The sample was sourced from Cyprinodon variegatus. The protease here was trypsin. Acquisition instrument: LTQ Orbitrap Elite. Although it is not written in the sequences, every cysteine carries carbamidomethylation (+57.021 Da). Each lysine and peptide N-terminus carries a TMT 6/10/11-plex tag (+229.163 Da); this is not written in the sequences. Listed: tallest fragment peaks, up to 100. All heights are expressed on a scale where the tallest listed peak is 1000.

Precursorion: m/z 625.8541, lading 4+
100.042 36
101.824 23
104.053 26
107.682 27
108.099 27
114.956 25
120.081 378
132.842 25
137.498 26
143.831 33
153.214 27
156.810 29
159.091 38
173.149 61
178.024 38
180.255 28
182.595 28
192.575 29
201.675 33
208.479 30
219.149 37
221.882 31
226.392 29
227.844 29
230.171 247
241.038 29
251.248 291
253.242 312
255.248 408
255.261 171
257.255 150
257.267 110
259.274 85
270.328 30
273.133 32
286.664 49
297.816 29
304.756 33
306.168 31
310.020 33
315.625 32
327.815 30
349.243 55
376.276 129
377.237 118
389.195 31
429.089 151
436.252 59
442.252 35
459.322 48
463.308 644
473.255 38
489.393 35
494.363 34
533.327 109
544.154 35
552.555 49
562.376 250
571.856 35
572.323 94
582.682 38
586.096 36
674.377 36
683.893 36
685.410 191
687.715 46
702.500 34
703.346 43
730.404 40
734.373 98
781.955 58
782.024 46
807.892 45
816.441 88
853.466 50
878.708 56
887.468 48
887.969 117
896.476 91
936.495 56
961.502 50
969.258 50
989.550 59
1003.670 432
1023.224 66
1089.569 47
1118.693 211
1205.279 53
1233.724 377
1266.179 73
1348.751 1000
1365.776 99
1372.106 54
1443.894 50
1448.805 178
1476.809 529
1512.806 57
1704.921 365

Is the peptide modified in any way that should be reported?
Negative.

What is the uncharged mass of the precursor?
Take the m/z, subtract 1.00728, multiply what remains by 4, and you get 2499.387 Da.

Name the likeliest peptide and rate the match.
{"FVGIKDDDQLDSFVSK": "confident, 99%"}

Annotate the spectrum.
b8 at 1348.75, y2 at 463.31, b9 at 1476.81, b5 at 1003.67, immonium F at 120.08, b7 at 1233.72, b11 at 1704.92, y3 at 562.38, whole tag at 230.17, b6 at 1118.69, a9 at 1448.81, y1 at 376.28, b1 at 377.24, b12-NH3^2+ at 887.97, b3 at 533.33, b12^2+ at 896.48, a1 at 349.24, b13-NH3^2+ at 961.50, b12-H2O^2+ at 887.47, KDDD internal at 703.35

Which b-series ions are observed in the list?
b1, b3, b5, b6, b7, b8, b9, b11 and b12.